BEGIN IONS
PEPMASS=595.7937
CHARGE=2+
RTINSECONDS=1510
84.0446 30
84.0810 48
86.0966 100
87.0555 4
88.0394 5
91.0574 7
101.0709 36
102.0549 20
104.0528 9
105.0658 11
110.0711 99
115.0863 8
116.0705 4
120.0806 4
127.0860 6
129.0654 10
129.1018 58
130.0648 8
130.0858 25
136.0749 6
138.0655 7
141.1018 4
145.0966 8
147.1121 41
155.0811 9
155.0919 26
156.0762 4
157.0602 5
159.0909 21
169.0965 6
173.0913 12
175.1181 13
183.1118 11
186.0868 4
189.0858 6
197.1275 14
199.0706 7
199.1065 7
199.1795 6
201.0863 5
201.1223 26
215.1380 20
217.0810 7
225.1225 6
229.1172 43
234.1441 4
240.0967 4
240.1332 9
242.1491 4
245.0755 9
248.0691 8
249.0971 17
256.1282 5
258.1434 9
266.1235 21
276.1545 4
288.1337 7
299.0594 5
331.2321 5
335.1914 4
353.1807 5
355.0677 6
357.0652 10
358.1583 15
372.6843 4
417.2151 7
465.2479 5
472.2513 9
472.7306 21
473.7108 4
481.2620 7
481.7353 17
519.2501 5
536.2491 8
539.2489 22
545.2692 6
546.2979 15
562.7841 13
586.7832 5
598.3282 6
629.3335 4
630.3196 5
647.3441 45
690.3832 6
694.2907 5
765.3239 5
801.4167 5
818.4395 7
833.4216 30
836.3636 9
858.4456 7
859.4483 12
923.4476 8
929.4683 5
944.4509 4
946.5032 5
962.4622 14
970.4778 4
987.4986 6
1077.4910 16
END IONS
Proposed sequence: LDEWTNREK
Reliability: very strong
Mods: none; Molecular formula: C51H79N15O18; Error: +0.1 ppm; Intensity explained: 50%; Bonds covered: 7 of 8; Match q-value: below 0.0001; Species: Sparus aurata; Observed mass: 1189.573 Da; Order not shown by the fragments: N6-R7
Ion assignments:
86.0966,imm L/I
129.1018,y1-18
84.0810,imm K-17
647.3441,y5
229.1172,b2
147.1121,y1
833.4216,y6
84.0446,imm E-18
201.1223,a2
130.0858,y1-17
539.2489,y8^2
472.7306,y7-18^2
159.0909,imm W
102.0549,imm E
481.7353,y7^2
1077.4910,y8
358.1583,b3
546.2979,y4
962.4622,y7
258.1434,y2-18
417.2151,y6^2
88.0394,imm D
630.3196,y5-17
586.7832,prec-18^2
629.3335,y5-18
944.4509,y7-18
87.0555,imm N
276.1545,y2

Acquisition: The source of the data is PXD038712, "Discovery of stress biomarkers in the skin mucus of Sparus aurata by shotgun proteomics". Sample: Sparus aurata. Skin mucus diluted, solubilised with DTT/EDTA buffer, cleaned up with a 2D clean-up kit, SP3 preparation, trypsin/LysC digestion; nanoLC C18 (50 cm) on Q Exactive, positive DDA top-10 HCD. Experimental condition: material: skin mucus; treatment: hypoxia. Enzyme used for proteolysis: trypsin. Run on Q Exactive.